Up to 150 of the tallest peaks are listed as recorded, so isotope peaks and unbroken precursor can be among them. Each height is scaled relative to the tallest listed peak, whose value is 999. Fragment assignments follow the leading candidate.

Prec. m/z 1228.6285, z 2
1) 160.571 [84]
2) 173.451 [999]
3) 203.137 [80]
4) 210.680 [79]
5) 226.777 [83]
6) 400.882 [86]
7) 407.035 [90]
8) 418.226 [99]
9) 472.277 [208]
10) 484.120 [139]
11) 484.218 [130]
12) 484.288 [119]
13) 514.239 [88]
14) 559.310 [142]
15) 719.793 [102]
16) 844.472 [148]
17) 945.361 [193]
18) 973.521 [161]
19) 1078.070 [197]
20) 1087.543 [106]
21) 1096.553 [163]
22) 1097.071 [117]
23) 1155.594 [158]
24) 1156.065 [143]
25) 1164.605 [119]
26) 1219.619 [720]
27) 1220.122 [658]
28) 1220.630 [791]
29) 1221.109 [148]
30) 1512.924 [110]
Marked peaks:
m/z 472.277: y4
m/z 559.310: y5
m/z 844.472: y8
m/z 945.361: b8
m/z 973.521: y9
m/z 1078.070: y19++
m/z 1155.594: b21++
m/z 1219.619: prec-H2O++
m/z 1220.122: prec-H2O++ M+1
m/z 1220.630: prec-H2O++ M+2
Assignment: EGDENREDIKALIEALTSPEVK - 90%
Modifications: none
Formula: C104H174N28O40
Calculated mass: 2455.2442 Da
Share of listed intensity explained: 52%
Bond coverage: 7 of 21
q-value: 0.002
Protein match: NLPA lipoprotein (CLOSTASPAR_03653, C0D313)
Location: 270-291
Neutral mass: 2455.242 Da
Residues whose order the peaks leave open: E1-D3, E4-D8, I9-I13, A15-T17, P19-V21

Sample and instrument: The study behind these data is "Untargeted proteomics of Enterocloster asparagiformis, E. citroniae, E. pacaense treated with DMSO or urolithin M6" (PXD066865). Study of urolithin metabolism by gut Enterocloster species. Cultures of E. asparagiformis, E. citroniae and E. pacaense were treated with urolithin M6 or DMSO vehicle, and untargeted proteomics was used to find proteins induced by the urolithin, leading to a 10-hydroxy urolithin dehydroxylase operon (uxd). Sample conditions: material: cell lysate; treatment: vehicle (DMSO); time: 4 h. Digestion of the proteins employed trypsin. Instrument = Orbitrap Fusion.